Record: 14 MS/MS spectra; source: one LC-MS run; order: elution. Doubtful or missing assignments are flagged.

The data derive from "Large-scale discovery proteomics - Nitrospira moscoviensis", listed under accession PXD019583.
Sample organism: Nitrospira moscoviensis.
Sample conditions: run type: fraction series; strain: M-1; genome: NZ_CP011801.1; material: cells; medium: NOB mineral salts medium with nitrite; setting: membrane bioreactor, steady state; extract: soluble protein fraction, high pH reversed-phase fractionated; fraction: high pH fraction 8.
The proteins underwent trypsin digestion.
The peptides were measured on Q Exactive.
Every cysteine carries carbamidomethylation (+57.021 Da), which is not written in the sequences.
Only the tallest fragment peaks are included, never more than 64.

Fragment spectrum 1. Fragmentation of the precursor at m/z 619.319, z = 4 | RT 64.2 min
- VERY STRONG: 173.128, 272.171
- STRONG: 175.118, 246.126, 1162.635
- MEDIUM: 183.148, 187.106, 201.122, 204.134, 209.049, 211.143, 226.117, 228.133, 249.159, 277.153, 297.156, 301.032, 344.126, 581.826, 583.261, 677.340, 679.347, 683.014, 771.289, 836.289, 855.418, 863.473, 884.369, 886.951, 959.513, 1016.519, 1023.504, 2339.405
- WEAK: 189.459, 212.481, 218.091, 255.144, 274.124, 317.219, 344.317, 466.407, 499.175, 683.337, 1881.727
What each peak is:
204.13,y2+
317.22,y3+
1162.64,y10+
581.83,y10++
886.95,y15++
1023.50,y17++
228.13,b3+
187.11,y2-NH3+
297.16,b4-H2O+
Candidate: AGVSICIDNMHIPTKKEDFIGK picked at isotope +1 0.90
Formula: C108H177N29O33S2 | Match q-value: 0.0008 | Precursor neutral mass: 2473.247 Da (M+1 peak)

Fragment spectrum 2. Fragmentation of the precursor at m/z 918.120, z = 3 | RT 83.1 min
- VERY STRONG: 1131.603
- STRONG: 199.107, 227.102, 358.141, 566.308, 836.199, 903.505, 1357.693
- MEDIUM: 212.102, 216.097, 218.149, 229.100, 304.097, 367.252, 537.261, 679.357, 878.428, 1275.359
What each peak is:
218.15,y2+
903.51,y9+
1131.60,y11+
566.31,y11++
1357.69,y13+
679.36,y13++
878.43,b8+
199.11,int PE-CO
216.10,int SQ
227.10,int PE
229.10,int PM
358.14,int EPM
Candidate: YGTIQDSIAASASQPEPMESVTVAVAK picked at isotope +2 0.60
Precursor neutral mass: 2751.338 Da (M+2 peak)

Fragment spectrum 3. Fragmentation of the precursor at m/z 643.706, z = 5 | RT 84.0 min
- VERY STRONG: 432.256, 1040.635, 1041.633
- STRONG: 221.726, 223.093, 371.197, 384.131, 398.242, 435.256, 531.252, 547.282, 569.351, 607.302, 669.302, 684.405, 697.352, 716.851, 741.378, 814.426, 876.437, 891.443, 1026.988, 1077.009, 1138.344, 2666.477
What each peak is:
432.26,y4+
547.28,y5+
741.38,y7+
371.20,y7++
669.30,b5-H2O+
384.13,int HMD
Candidate: EYEKHPFPFQQLVWVHMDCPPDGSLR picked at isotope +2 0.60
Precursor neutral mass: 3213.494 Da (M+2 peak)

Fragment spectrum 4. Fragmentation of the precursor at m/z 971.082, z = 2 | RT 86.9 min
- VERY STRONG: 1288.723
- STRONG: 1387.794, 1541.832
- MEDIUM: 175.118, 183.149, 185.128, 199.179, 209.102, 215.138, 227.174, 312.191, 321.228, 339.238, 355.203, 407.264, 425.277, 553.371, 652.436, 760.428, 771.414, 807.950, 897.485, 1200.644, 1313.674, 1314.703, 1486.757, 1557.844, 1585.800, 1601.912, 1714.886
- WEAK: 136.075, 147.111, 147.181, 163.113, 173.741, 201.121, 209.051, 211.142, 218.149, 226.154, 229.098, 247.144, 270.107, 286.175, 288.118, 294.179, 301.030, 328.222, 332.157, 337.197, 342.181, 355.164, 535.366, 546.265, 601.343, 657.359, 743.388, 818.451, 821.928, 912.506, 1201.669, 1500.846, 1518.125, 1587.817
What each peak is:
175.12,y1+
1288.72,y12+
1387.79,y13+
1601.91,y15+
226.15,b2+
339.24,b3+
553.37,b5+
652.44,b6+
321.23,b3-H2O+
535.37,b5-H2O+
294.18,int PIT-H2O
312.19,int PIT
328.22,int ITI
425.28,int PITI
Candidate: KPITIVPILTSFSAPSLR picked at isotope +1 0.70
Precursor neutral mass: 1940.149 Da (M+1 peak)

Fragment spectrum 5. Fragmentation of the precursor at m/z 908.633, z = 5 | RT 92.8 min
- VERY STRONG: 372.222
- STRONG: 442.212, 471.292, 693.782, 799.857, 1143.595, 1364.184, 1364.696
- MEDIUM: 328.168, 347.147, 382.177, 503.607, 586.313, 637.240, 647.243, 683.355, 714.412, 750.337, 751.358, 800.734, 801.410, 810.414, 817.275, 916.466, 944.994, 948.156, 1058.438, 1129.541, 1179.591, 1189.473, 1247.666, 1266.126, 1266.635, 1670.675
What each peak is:
372.22,y4+
471.29,y5+
586.31,y6+
714.41,y7+
1247.67,y12+
810.41,y15++
944.99,y18++
1143.60,y21++
800.73,y22+++
1266.13,y23++
1364.18,y25++
1058.44,b8+
1189.47,b9+
801.41,y15-H2O++
693.78,b11-H2O++
328.17,int PVM
382.18,int SFF
442.21,int PVMN
1266.64,y23++ M+1
1364.70,y25++ M+1
Candidate: LQCDQHEFMQSFFLPVMNPHYAVVKEDGSFEIKDVPAGK picked at isotope +1 0.80; or LQCDQHEFMQSFFLPVMN[Deamidated]PHYAVVKEDGSFEIKDVPAGK 0.05
Precursor neutral mass: 4538.129 Da (M+1 peak)

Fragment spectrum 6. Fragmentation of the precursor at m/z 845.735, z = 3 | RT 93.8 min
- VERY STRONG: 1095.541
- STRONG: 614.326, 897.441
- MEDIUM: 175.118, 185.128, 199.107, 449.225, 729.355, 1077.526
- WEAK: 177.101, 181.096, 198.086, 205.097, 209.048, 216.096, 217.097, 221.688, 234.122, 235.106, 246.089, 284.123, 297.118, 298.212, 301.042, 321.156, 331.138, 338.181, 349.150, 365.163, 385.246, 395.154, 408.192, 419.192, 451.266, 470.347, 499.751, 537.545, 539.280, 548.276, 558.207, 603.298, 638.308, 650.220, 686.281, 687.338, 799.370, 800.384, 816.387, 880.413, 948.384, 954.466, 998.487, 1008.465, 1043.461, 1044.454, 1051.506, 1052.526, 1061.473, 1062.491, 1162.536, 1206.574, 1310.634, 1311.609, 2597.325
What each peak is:
175.12,y1+
338.18,y2+
451.27,y3+
614.33,y4+
729.36,y5+
800.38,y6+
897.44,y7+
449.23,y7++
998.49,y8+
499.75,y8++
1095.54,y9+
548.28,y9++
1310.63,y11+
185.13,b2+
298.21,b3+
385.25,b4+
687.34,b7+
816.39,b8+
321.16,y2-NH3+
880.41,y7-NH3+
1077.53,y9-H2O+
1206.57,y10-NH3+
603.30,y10-H2O++
539.28,b6-NH3+
799.37,b8-NH3+
177.10,int GF-CO
181.10,int PT-H2O
198.09,int SQ-H2O
199.11,int PT
205.10,int GF
216.10,int SQ
217.10,int FS-H2O
235.11,int FS
284.12,int PAD
349.15,int GGFS
Candidate: LALSNGMEM[Oxidation]GGFSQPTPADYLYR picked at isotope +1 0.90
Formula: C111H168N28O36S2 | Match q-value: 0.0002 | Precursor neutral mass: 2534.183 Da (M+1 peak)

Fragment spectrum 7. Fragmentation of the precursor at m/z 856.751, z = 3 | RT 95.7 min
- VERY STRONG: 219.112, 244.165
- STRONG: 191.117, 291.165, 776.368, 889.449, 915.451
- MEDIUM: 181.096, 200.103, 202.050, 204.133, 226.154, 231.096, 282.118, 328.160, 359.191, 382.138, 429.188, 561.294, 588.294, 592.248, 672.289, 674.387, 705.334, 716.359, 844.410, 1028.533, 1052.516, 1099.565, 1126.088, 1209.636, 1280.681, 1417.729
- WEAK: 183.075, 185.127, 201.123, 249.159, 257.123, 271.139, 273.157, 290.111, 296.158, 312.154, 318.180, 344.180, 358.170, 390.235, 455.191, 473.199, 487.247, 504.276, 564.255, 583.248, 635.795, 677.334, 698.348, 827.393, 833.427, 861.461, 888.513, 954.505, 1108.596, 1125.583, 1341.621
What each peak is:
244.17,y2+
359.19,y3+
487.25,y4+
588.29,y5+
716.36,y6+
844.41,y7+
915.45,y8+
1028.53,y9+
1099.57,y10+
282.12,b3+
429.19,b4+
592.25,b5+
705.33,b6+
776.37,b7+
889.45,b8+
1052.52,b9+
635.80,b10++
1341.62,b11+
827.39,b14++
226.15,y2-H2O+
698.35,y6-H2O+
564.26,a5+
677.33,a6+
861.46,a8+
185.13,int LA
200.10,int AQ
257.12,int QQ
271.14,int AQA
290.11,int W[Dioxidation]A
328.16,int AQQ
358.17,int QQT
382.14,int YW[Dioxidation]
473.20,int QTQD
Candidate: GSHFYLALYW[Dioxidation]AQALAQQTQDPK 0.90
Formula: C118H170N30O35 | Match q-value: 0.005 | Precursor neutral mass: 2567.231 Da

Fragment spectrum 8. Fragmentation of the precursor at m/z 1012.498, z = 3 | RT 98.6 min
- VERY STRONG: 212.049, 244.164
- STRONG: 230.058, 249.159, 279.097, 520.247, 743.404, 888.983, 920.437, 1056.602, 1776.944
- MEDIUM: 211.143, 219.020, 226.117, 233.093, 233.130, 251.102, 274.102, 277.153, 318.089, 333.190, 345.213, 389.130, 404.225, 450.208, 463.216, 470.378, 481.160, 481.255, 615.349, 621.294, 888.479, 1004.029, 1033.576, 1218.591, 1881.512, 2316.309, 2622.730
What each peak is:
244.16,y2+
345.21,y3+
615.35,y6+
743.40,y8+
1056.60,y11+
888.48,y18++
279.10,b2+
481.16,b4+
251.10,a2+
274.10,int SDA
389.13,int DSDA
463.22,int VEAY
520.25,int PGHEV
621.29,int PGHEVT
888.98,y18++ M+1
Candidate: YDSDAMVEAYIPGHEVTVSLLGAAAQTPK picked at isotope +2 0.90
Formula: C134H209N33O45S | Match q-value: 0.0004 | Precursor neutral mass: 3034.472 Da (M+2 peak)

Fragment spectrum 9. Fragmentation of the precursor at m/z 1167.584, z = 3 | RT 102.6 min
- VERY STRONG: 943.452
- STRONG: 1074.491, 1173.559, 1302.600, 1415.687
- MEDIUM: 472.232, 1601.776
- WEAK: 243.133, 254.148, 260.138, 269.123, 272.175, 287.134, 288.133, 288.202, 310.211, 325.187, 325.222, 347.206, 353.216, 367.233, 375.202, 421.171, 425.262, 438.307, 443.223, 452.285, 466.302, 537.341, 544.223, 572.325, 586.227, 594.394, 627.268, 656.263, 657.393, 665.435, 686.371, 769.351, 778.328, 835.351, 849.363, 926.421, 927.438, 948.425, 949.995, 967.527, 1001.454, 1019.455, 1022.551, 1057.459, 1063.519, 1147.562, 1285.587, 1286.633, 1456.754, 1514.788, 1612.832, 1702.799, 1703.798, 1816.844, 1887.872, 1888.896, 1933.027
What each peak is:
288.20,y2+
425.26,y3+
572.33,y4+
686.37,y5+
943.45,y7+
472.23,y7++
1074.49,y8+
1173.56,y9+
1302.60,y10+
1415.69,y11+
1601.78,y12+
1702.80,y13+
1816.84,y14+
1887.87,y15+
375.20,b4+
835.35,b8+
948.43,b9+
1019.46,b10+
1147.56,b11+
1456.75,b14+
1612.83,b16+
950.00,b19++
926.42,y7-NH3+
1057.46,y8-NH3+
1285.59,y10-NH3+
1063.52,y18-NH3++
1001.45,b10-H2O+
347.21,a4+
243.13,int IE
260.14,int TW-CO
269.12,int ANT-H2O
287.13,int ANT
288.13,int TW
310.21,int PIV
367.23,int PIVG
421.17,int GFTD
438.31,int KPIV
466.30,int PIVGV
1703.80,y13+ M+1
Candidate: AVGFTDEDLAKPIVGVANTWIEVMPCNFHLR picked at isotope +1 0.99
Formula: C158H243N41O45S2 | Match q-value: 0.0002 | Precursor neutral mass: 3499.730 Da (M+1 peak)

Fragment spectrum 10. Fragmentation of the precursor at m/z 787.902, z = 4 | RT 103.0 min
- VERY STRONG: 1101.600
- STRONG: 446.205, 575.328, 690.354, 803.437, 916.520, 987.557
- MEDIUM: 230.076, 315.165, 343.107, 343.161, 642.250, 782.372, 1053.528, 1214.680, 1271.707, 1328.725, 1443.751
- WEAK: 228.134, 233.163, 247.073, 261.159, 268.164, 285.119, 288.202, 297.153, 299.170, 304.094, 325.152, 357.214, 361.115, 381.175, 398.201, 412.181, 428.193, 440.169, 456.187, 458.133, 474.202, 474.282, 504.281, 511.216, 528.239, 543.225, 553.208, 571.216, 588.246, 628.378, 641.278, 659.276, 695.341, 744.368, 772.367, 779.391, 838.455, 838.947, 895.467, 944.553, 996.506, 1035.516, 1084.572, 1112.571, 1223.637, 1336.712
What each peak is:
628.38,y5+
944.55,y8+
838.46,y15++
Candidate: AGYFFSDQGLSWLGVELDAFTSKPDIKR picked at isotope +1 0.50
Precursor neutral mass: 3147.579 Da (M+1 peak)

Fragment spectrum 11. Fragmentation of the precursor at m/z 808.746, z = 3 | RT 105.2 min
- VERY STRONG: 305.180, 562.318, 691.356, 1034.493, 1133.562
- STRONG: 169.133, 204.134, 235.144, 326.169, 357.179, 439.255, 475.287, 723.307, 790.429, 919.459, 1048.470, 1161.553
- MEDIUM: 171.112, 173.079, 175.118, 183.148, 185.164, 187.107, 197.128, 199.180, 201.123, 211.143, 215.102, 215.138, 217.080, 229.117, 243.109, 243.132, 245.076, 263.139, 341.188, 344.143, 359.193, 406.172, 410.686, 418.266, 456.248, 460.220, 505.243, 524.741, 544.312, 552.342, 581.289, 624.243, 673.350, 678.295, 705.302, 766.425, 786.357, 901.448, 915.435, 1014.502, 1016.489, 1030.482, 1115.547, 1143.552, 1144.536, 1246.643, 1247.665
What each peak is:
204.13,y2+
305.18,y3+
418.27,y4+
475.29,y5+
562.32,y6+
691.36,y7+
790.43,y8+
919.46,y9+
1034.49,y10+
1133.56,y11+
1246.64,y12+
263.14,b2+
505.24,b5+
187.11,y2-NH3+
201.12,y4-NH3++
544.31,y6-H2O+
673.35,y7-H2O+
901.45,y9-H2O+
1016.49,y10-H2O+
1115.55,y11-H2O+
235.14,a2+
169.13,int PV-CO
171.11,int GL
197.13,int PV
215.10,int VD
215.14,int LT
217.08,int ES
229.12,int VE
243.11,int GGQ
243.13,int EL
245.08,int DE
326.17,int PVE
344.14,int VDE
359.19,int SGLT
406.17,int YGGQ
439.26,int PVEL
552.34,int PVELI
Candidate: VYGGQSM[Oxidation]PVELIVDEVESGLTGK picked at isotope +1 0.65; or VYGGQSMP[Oxidation]VELIVDEVESGLTGK picked at isotope +1 0.20
Precursor neutral mass: 2423.216 Da (M+1 peak)

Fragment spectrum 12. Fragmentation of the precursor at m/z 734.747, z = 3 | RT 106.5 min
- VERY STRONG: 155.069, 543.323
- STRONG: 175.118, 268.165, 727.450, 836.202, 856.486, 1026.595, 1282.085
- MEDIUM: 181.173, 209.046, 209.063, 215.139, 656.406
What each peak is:
175.12,y1+
543.32,y5+
656.41,y6+
727.45,y7+
856.49,y8+
1026.60,y10+
268.17,b3-H2O+
215.14,int TI
Candidate: ATIITLLGNMFAVEAIPALSR picked at isotope +1 0.85
Formula: C100H169N25O28S | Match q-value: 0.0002 | Precursor neutral mass: 2201.219 Da (M+1 peak)

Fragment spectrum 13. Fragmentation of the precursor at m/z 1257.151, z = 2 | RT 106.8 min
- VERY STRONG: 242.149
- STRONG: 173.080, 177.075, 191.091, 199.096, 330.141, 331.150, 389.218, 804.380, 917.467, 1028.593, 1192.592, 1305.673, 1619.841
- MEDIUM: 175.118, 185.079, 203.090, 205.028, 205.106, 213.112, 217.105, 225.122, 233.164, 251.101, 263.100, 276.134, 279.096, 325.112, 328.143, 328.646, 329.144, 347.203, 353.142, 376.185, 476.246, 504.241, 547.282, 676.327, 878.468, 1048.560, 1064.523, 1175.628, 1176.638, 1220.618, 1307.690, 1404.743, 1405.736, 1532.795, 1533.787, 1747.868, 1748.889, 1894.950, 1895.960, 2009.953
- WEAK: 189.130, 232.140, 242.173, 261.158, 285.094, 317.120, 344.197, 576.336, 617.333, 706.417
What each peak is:
175.12,y1+
347.20,y3+
476.25,y4+
547.28,y5+
676.33,y6+
804.38,y7+
917.47,y8+
1064.52,y9+
1192.59,y10+
1305.67,y11+
1404.74,y12+
1532.80,y13+
1619.84,y14+
1747.87,y15+
1894.95,y16+
2009.95,y17+
242.15,b2+
389.22,b3+
617.33,b5+
225.12,b2-NH3+
233.16,int FI-CO
261.16,int FI
263.10,int DF
276.13,int QF
329.14,int QEA
376.19,int FID
504.24,int QFID
1405.74,y12+ M+1
1533.79,y13+ M+1
1895.96,y16+ M+1
Candidate: LQFIDFQSQVIQFIQEAETAR picked at isotope +2 0.99
Formula: C114H175N29O35 | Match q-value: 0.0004 | Precursor neutral mass: 2512.287 Da (M+2 peak)

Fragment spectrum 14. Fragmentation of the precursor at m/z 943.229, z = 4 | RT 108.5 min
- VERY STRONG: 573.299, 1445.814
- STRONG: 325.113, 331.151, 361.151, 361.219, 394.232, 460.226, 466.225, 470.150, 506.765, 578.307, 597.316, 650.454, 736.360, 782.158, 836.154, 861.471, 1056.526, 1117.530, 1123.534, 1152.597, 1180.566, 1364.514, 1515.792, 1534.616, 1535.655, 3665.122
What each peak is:
361.22,y3+
736.36,y6+
1534.62,y13+
361.15,b3+
573.30,b5+
1056.53,b10+
597.32,int PGVTEI
Candidate: ICSLVPGVTEIVAALGLAEQLVGISHECDYPDSVR picked at isotope +2 0.60
Precursor neutral mass: 3768.887 Da (M+2 peak)